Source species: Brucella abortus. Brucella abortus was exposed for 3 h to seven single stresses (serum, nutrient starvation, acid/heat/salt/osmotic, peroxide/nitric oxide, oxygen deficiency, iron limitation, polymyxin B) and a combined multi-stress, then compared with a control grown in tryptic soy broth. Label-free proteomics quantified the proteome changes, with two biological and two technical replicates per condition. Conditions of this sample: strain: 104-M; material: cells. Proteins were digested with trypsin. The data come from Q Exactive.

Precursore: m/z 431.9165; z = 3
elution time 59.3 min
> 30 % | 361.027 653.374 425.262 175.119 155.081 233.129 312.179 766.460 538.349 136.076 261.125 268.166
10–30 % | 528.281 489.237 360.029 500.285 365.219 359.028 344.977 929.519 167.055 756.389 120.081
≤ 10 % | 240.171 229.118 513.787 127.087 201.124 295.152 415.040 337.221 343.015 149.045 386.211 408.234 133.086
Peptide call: PGLPYLDIIHR
Assignment confidence: 99%
Mods: none; Formula: C61H96N16O15; Theoretical neutral mass: 1292.7241 Da; Intensity explained: 75%; Residues whose order the peaks leave open: P1-G2
Labelled peaks: 127.09: a2; 136.08: imm. Y; 155.08: b2; 175.12: y1; 201.12: int(LD-CO); 229.12: int(LD); 233.13: int(PY-CO); 240.17: a3; 261.13: int(PY); 268.17: b3; 295.15: y2-NH3; 312.18: y2; 337.22: a4; 365.22: b4; 408.23: y3-NH3; 425.26: y3; 489.24: int(PYLD); 500.29: a5; 513.79: y8^2; 528.28: b5; 538.35: y4; 653.37: y5; 756.39: b7; 766.46: y6; 929.52: y7